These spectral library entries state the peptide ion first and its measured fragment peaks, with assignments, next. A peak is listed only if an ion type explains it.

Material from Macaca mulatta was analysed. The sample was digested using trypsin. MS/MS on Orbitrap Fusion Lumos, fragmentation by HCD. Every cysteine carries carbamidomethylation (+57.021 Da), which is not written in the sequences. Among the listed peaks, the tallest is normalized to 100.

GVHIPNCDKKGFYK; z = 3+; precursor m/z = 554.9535
147.113 23 y1
223.156 35 int. HI-CO
251.151 30 int. HI
276.147 28 b3-H2O
294.157 80 b3
310.176 11 y2
379.247 7 a4
385.734 14 y6(2+)
407.241 20 b4
487.161 7 int. PNCD
497.249 7 y4-NH3
502.925 56 y12(3+)
514.263 20 y4
523.255 7 y8(2+)
549.285 7 precursor-NH3(3+)
580.286 6 y9(2+)
619.800 12 y10-H2O(2+)
620.300 14 y10-NH3(2+)
628.811 100 y10(2+)
642.366 8 y5
685.352 38 y11(2+)
753.877 8 y12(2+)
760.346 13 b7-H2O
770.462 8 y6
1045.506 6 y8
1256.592 12 y10
Confidence: confident